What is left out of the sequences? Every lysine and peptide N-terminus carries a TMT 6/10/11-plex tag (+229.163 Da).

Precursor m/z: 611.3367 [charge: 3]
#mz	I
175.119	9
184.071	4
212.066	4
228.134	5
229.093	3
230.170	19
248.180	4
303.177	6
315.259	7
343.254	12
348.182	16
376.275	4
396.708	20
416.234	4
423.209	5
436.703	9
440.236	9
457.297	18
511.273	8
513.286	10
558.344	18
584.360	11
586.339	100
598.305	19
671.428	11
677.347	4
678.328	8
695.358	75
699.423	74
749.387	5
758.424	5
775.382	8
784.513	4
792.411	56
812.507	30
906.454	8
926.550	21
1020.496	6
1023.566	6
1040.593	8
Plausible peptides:
#1 INELLNNPPSAHQR - 0.99
Modifications: only the fixed ones
Chemical formula: C76[13C]4H131N24[15N]O24
Backbone bonds with an ion: 13 of 13
Protein: Proteasomal ubiquitin receptor ADRM1 homolog (Rpn13, Q7K2G1)
Protein positions: 118-131
Residues the ladder does not order: none
Ions assigned:
b3 586.339
y6 695.358
b4 699.423
y7 792.411
b5 812.507
b6 926.550
y7++ 396.708
intact tag 230.170
y5 598.305
b2 457.297
a3 558.344
y6++ 348.182
b1 343.254
a4 671.428
y1 175.119
y3 440.236
b7 1040.593
y4 511.273
y8 906.454
y7-NH3 775.382
y6-NH3 678.328
a1 315.259
y9 1020.496
y2 303.177
b7-NH3 1023.566
y3-NH3 423.209
internal LN 228.134
y6-H2O 677.347
a5 784.513
internal NN 229.093

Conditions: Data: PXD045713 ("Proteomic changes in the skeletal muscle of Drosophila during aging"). Material from Drosophila melanogaster was analysed. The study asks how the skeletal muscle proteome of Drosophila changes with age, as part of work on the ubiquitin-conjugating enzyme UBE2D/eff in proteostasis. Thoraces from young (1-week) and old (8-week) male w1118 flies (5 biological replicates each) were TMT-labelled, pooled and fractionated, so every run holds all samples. Experimental condition: run type: fraction series; strain: w1118; material: thorax (skeletal muscle), male; mixed conditions: age 1 week and 8 weeks; fraction: 1. The protein sample was treated with trypsin for digestion. Instrument used: Orbitrap Fusion. Fragmentation used: HCD.